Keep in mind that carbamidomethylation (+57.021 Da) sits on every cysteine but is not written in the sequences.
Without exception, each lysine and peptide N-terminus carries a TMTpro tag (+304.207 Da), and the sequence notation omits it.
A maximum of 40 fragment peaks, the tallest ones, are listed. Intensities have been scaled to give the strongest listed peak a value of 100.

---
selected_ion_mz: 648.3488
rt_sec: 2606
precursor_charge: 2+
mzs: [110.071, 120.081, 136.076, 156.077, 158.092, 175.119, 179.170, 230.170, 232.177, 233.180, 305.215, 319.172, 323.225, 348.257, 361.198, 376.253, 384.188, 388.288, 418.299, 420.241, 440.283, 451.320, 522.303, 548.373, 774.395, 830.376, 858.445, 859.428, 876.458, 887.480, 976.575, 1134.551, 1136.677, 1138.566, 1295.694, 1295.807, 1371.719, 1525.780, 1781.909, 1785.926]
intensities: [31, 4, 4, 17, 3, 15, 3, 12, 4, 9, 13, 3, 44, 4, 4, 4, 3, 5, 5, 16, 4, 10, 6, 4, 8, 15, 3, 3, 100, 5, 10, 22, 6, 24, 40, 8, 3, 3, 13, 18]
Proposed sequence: DPGAELYAR (confident)
Calculated monoisotopic mass: 1294.6842 Da
Precursor error: -0.9 ppm
Matched intensity: 42%
Bond coverage: 4 of 8
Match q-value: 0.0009
Protein: Beta-1,4 N-acetylgalactosaminyltransferase 1 (B4galnt1, Q10468)
Order not shown by the fragments: P2-E5, Y7-A8
Assigned peaks: 136.076 imm Y, 158.092 y1-NH3, 175.119 y1, 305.215 tag ion, 420.241 b1, 522.303 y4, 774.395 b5, 858.445 y8-H2O, 859.428 y8-NH3, 876.458 y8, 887.480 b6, 1295.694 precursor

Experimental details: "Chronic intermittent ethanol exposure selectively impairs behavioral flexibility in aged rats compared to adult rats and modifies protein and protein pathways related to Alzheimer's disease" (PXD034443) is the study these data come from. The sample under study is from Rattus norvegicus. Digestion: trypsin. The instrument used was Q Exactive HF.